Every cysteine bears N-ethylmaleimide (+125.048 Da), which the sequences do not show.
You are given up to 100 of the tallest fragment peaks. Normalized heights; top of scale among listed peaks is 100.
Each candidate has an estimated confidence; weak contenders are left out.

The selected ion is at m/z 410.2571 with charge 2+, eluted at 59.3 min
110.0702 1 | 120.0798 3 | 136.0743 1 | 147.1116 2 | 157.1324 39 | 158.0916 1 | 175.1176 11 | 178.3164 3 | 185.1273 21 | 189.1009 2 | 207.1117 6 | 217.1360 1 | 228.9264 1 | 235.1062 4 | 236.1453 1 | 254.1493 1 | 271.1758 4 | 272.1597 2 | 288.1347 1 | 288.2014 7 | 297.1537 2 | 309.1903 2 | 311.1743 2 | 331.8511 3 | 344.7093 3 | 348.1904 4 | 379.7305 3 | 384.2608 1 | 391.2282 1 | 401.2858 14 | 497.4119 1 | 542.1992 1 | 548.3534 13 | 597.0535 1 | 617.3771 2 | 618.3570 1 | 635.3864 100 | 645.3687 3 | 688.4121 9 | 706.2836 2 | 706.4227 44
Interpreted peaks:
| m/z | ion |
|---|---|
| 635.3864 | y5 |
| 706.4227 | y6 |
| 157.1324 | a2 |
| 185.1273 | b2 |
| 401.2858 | y3 |
| 548.3534 | y4 |
| 175.1176 | y1 |
| 688.4121 | y6-H2O |
| 288.2014 | y2 |
| 207.1117 | SF-CO internal |
| 271.1758 | y2-NH3 |
| 235.1062 | SF internal |
| 348.1904 | SFI internal |
| 120.0798 | F immonium |
| 344.7093 | y6-H2O^2+ |
| 309.1903 | y5-H2O^2+ |
| 617.3771 | y5-H2O |
| 272.1597 | b3 |
| 384.2608 | y3-NH3 |
| 158.0916 | y1-NH3 |
| 254.1493 | b3-H2O |
| 618.3570 | y5-NH3 |
Suggested sequence: LASFILR
Confidence in the match: 0.99
Mods: none; Formula: C39H66N10O9; Calculated mass: 818.5014 Da; Mass error: -2.2 ppm; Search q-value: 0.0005; Measured neutral mass: 818.500 Da; Residues the ladder does not order: none

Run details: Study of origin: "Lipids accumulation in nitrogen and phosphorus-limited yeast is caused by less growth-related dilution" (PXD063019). Organisms in this study: Yarrowia lipolytica and Rhodotorula toruloides. Experimental condition: strain: IFO0880; material: cells; method: label-free data-dependent acquisition, Orbitrap Fusion Lumos. Proteolysis was carried out with trypsin. These are HCD spectra.